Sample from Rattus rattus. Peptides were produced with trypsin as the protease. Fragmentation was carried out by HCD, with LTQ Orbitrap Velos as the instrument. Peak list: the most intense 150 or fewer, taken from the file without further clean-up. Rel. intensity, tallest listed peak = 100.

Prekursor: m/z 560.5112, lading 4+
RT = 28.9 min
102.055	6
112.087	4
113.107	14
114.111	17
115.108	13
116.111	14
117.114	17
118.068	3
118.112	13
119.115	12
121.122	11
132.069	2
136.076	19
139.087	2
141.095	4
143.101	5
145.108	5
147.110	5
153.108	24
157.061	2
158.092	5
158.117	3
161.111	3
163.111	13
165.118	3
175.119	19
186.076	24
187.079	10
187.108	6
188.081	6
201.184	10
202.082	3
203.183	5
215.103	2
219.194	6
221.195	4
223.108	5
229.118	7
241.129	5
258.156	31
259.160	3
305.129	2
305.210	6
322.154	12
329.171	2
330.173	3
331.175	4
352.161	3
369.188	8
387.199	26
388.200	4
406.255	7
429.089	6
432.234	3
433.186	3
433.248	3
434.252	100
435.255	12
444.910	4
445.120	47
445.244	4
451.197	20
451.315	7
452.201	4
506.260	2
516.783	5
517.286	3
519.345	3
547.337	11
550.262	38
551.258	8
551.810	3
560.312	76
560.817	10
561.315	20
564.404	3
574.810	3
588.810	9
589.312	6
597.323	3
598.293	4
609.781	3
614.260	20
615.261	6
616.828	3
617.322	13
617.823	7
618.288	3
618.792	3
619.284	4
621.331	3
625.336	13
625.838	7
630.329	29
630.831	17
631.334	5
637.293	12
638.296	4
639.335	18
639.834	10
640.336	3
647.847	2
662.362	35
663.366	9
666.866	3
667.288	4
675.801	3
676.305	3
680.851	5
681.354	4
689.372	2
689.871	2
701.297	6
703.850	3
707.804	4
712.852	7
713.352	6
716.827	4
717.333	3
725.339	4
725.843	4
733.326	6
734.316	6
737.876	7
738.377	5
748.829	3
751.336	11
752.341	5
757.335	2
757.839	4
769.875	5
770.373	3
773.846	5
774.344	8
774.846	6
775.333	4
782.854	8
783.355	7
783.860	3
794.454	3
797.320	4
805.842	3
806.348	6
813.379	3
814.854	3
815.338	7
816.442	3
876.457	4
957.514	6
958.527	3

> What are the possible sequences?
{"(+304.21)-EIDVDRSGTM(+15.99)NSYEM(+15.99)R": "99%"}

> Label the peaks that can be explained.
175.119 [y1] | 322.154 [y2] | 451.197 [y3] | 614.260 [y4] | 701.297 [y5] | 815.338 [y6] | 452.201 [y15(4+)] | 434.252 [b1] | 547.337 [b2] | 662.362 [b3] | 876.457 [b5] | 516.783 [b6(2+)] | 588.810 [b8(2+)] | 639.335 [b9(2+)] | 712.852 [b10(2+)] | 769.875 [b11(2+)] | 813.379 [b12(2+)] | 158.092 [y1-17] | 258.156 [y2-64] | 305.129 [y2-17] | 387.199 [y3-64] | 433.186 [y3-18] | 550.262 [y4-64] | 637.293 [y5-64] | 751.336 [y6-64] | 797.320 [y6-18] | 630.329 [b9-18(2+)] | 703.850 [b10-18(2+)] | 406.255 [a1] | 519.345 [a2] | 102.055 [imm E] | 112.087 [imm R-17] | 136.076 [imm Y] | 305.210 [whole tag] | 113.107 [tag reporter] | 114.111 [tag reporter] | 115.108 [tag reporter] | 116.111 [tag reporter] | 117.114 [tag reporter] | 118.112 [tag reporter] | 119.115 [tag reporter] | 121.122 [tag reporter] | 259.160 [y2-64+i] | 388.200 [y3-64+i] | 435.255 [b1+i] | 517.286 [b6(2+)+i] | 551.258 [y4-64+i] | 589.312 [b8(2+)+i] | 615.261 [y4+i] | 630.831 [b9-18(2+)+i] | 631.334 [b9-18(2+)+2i] | 638.296 [y5-64+i] | 639.834 [b9(2+)+i] | 640.336 [b9(2+)+2i] | 663.366 [b3+i] | 713.352 [b10(2+)+i] | 752.341 [y6-64+i] | 770.373 [b11(2+)+i]